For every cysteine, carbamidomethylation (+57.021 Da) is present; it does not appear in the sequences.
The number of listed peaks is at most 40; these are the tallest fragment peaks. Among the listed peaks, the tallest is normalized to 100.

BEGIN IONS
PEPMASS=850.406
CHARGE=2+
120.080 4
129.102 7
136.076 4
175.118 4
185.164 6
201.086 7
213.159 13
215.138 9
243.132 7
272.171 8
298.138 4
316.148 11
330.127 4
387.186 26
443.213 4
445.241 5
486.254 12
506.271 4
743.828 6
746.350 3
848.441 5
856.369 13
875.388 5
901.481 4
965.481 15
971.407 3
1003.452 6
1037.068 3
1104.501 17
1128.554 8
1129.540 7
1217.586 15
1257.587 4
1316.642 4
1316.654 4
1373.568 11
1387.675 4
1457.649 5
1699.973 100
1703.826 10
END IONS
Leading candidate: EIAEEYGGVM[Oxidation]VSFPR
How sure: very high
Next best: -
Mods: oxidation on M10; Formula: C75H114N18O25S; Calculated monoisotopic mass: 1698.7923 Da; Bonds covered: 7 of 14; Neutral mass: 1698.797 Da; Residues whose order the peaks leave open: E1-I2, A3-E4, G7-V11, S12-F13
Interpreted peaks: [(120.080, "immonium F"), (136.076, "immonium Y"), (175.118, "y1+"), (215.138, "a2+"), (243.132, "b2+"), (272.171, "y2+"), (443.213, "b4+"), (506.271, "y4+"), (901.481, "y9-CH4SO+"), (965.481, "y9+"), (1128.554, "y10+"), (1257.587, "y11+"), (1457.649, "y13+")]

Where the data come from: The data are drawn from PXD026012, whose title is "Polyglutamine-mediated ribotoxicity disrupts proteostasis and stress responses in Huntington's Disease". The study covers Homo sapiens and Mus musculus. Experimental condition: method: HCD, Orbitrap MS/MS peak list (MaxQuant). Cleavage enzyme: trypsin. Fragments with a clear isotope pattern were recalculated as singly charged ions.